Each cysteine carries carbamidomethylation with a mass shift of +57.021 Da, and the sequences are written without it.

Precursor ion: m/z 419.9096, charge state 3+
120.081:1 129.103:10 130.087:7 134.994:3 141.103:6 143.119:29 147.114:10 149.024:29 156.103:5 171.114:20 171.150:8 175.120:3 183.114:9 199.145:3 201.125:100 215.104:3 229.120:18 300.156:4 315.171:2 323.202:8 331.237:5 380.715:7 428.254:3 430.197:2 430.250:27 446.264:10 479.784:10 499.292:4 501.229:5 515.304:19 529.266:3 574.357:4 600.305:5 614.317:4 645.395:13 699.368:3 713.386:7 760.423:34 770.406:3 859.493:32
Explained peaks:
y1+	147.114
y3+	331.237
y4+	446.264
y5+	574.357
y6+	645.395
y6++	323.202
y7+	760.423
y7++	380.715
y8+	859.493
y8++	430.250
y9++	479.784
y10++	515.304
b2+	229.120
b3+	300.156
y1-H2O+	129.103
y1-NH3+	130.087
y4-H2O+	428.254
a2+	201.125
internal-AV-CO	143.119
internal-AV	171.114
internal-VV-CO	171.150
internal-VV	199.145
internal-VD	215.104
internal-DAKD	430.197
Possible peptides:
* DLAVVDAKDAIK: 0.99
PTMs: none; Chemical formula: C55H96N14O19; Source protein: Exocyst complex component 1 (EXOC1, Q9NV70); Residues: 74-85; Observed mass: 1256.707 Da

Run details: This sample is of Homo sapiens origin. The protease here was trypsin. Ion dissociation was performed by HCD.